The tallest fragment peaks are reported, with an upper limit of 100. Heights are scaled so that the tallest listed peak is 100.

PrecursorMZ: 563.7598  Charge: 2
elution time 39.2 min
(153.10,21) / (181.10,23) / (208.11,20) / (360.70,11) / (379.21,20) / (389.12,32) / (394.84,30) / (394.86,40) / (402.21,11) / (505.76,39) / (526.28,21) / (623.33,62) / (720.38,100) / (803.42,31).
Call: QPT[Phospho]PPFFGR 0.99
Monoisotopic mass: 1125.5008 Da
Precursor error: +3.7 ppm
Share of listed intensity explained: 67%
Bonds covered: 4 of 8
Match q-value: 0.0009
Protein match: RNA-binding protein 14 (RBM14, Q96PK6)
Protein positions: 204-212
Observed mass: 1125.505 Da
Residues the ladder does not order: Q1-T3, F7-R9
Assignments:
208.11 b2-H2O
360.70 y6²⁺
379.21 y3
389.12 b3-H2O
402.21 y7-H3PO4²⁺
526.28 y4
623.33 y5
720.38 y6
803.42 y7-H3PO4

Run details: Sampled organism(s): Homo sapiens. Sample details: strain: U2OS; material: cells; genotype: stable HA-RelA expression; treatment: etoposide; dose: 50 µM; time: 60 min; medium: DMEM with 10% FBS; extract: anti-HA RelA immunoprecipitation, TiO2 phosphopeptide enrichment. The sample was digested using trypsin. Instrument: Q Exactive HF (fragmentation by HCD).